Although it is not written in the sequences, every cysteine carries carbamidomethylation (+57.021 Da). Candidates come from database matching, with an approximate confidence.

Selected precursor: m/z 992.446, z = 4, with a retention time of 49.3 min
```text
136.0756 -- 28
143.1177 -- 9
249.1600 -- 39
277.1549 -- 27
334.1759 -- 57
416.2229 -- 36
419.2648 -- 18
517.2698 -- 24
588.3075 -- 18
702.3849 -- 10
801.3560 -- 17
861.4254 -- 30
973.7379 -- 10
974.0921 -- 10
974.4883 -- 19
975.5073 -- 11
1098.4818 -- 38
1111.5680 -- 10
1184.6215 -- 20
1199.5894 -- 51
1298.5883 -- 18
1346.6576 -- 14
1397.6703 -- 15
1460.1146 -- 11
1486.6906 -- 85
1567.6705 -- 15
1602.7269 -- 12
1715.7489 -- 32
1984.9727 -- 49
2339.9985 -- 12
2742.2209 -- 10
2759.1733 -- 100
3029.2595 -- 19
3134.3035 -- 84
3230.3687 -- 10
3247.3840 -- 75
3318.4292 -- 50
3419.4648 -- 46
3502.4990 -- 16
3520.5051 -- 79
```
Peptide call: LYGITTALSQCPQGHN(+0.98)YCSVNN(+0.98)GGCTHLCLATPGSR
Assignment confidence: 55%
Runners-up: LYGITTALSQCPQ(+0.98)GHNYCSVNN(+0.98)GGCTHLCLATPGSR 25%; LYGITTALSQCPQGHNYCSVN(+0.98)N(+0.98)GGCTHLCLATPGSR 5%
These differ only in where the modification sits.
Fragment matches (top candidate):
  136.0756 immonium Y
  249.1600 a2
  277.1549 b2
  334.1759 b3
  416.2229 y4
  517.2698 y5
  588.3075 y6
  702.3849 b7-H2O
  801.3560 y15++
  861.4254 y8
  973.7379 y26+++
  1111.5680 y10
  1460.1146 y26++
  1486.6906 y14
  1567.6705 y28++
  1715.7489 y16
  2339.9985 y21
  2759.1733 y25
  3029.2595 y27-H2O
  3134.3035 y28
  3230.3687 y29-NH3
  3247.3840 y29
  3318.4292 y30
  3419.4648 y31
  3502.4990 y32-H2O
  3520.5051 y32

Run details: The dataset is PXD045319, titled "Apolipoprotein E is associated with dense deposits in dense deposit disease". Origin (species): Homo sapiens. Experimental condition: material: laser-microdissected glomeruli (FFPE kidney biopsy). The peptides come from proteins digested with trypsin.